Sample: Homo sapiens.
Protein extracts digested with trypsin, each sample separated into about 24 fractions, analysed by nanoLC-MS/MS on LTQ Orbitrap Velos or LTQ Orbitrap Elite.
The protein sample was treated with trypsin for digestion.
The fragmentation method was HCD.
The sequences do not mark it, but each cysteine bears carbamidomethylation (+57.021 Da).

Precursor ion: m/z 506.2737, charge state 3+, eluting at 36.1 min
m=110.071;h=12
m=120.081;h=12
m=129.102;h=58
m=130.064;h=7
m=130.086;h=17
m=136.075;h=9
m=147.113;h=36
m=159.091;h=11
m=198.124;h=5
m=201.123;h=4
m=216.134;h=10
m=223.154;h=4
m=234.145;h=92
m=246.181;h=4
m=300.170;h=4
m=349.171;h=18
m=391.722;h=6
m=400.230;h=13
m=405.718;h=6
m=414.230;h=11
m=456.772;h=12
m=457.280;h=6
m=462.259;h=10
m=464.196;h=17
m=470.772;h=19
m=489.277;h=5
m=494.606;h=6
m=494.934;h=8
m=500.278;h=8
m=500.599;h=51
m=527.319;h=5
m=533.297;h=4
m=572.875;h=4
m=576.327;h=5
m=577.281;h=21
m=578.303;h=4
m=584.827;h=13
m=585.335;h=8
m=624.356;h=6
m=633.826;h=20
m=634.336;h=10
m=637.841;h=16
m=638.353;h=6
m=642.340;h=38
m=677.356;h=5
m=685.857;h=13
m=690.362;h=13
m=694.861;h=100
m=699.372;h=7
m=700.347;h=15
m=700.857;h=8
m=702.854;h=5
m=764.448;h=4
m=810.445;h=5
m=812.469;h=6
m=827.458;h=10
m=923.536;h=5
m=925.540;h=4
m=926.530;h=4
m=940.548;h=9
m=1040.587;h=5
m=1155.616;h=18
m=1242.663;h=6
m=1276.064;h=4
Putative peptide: KNERLWLLDDSK, probability 99%
Modifications: none
Formula: C67H109N19O21
Observed mass: 1515.799 Da
Ion assignments: 147.113: y1, 234.145: y2, 349.171: y3, 464.196: y4, 577.281: y5, 690.362: y6, 637.841: y10++, 694.861: y11++, 827.458: b6, 414.230: b6++, 470.772: b7++, 527.319: b8++, 584.827: b9++, 642.340: b10++, 685.857: b11++, 129.102: y1-H2O, 130.086: y1-NH3, 216.134: y2-H2O, 405.718: b6-NH3++, 462.259: b7-NH3++, 633.826: b10-NH3++, 500.599: precursor-NH3+++, 300.170: internal LW, 159.091: W immonium